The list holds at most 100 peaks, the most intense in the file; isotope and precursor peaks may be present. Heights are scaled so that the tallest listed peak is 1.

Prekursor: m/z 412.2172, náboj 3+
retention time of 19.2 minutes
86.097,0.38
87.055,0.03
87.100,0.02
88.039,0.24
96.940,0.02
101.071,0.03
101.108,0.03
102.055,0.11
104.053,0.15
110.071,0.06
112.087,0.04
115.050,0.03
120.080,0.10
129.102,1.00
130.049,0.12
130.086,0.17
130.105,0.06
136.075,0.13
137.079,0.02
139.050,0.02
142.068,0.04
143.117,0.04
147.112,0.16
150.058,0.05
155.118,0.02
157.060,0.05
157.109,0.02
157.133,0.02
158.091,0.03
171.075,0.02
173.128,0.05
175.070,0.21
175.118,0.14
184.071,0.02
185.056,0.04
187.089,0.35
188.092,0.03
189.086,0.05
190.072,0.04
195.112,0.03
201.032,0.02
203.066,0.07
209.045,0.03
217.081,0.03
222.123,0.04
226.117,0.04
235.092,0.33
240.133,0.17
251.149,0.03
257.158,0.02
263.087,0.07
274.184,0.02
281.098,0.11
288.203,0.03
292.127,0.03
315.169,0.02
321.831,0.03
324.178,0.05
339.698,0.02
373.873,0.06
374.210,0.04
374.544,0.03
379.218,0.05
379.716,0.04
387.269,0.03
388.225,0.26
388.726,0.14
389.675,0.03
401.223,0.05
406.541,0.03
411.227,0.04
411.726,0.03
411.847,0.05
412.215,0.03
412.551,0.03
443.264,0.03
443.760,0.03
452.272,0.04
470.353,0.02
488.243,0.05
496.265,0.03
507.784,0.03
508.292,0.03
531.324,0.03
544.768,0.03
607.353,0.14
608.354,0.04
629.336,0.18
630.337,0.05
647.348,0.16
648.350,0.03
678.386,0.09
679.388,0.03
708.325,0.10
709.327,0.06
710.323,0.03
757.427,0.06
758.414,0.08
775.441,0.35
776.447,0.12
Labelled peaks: y1+ +K (147.112) | y4+ +RLD (531.324) | y5+ +F (678.386) | y5++ (339.698) | y6+ +P (775.441) | y6++ (388.225) | y7++ +K (452.272) | y9+++ +SE (373.873) | b2+ +DS (203.066) | b9++ (544.768) | y1-H2O+ (129.102) | y1-NH3+ (130.086) | y4-H2O++ (257.158) | y6-H2O+ (757.427) | y6-NH3+ (758.414) | y6-H2O++ (379.218) | y7-H2O++ (443.264) | y7-NH3++ (443.760) | y8-H2O++ (507.784) | b2-H2O+ (185.056) | a1+ (88.039) | a2+ (175.070) | prec-NH3+++ (406.541) | prec+++ (412.215) | int. PFRLD (629.336) | immonium L/I (86.097) | immonium K (101.108) | immonium E (102.055) | immonium R-NH3 (112.087) | immonium F (120.080) | immonium L/I isotope (87.100) | y1-H2O+ isotope (130.105) | y9+++ isotope (374.210) | y9+++ 2nd isotope (374.544) | y6-H2O++ isotope (379.716) | y6++ isotope (388.726) | prec+++ isotope (412.551) | int. PFRLD isotope (630.337) | y5+ isotope (679.388) | y6+ isotope (776.447)
Best match: DSEKPFRLDK (high, 99%)
Chemical formula: C54H87N15O18; Theoretical neutral mass: 1233.6354 Da; Precursor error: -4.5 ppm; Intensity explained: 56%; Protein's organism: Nitrospira moscoviensis

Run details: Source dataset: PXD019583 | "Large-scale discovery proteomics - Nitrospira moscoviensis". The origin of the sample is Nitrospira moscoviensis. Experimental condition: run type: fraction series; strain: M-1; genome: NZ_CP011801.1; material: cells; medium: NOB mineral salts medium with nitrite; setting: membrane bioreactor, steady state; extract: soluble protein fraction, high pH reversed-phase fractionated; fraction: high pH fraction 3. For digestion, trypsin was used. Mass spectrometer used: Q Exactive.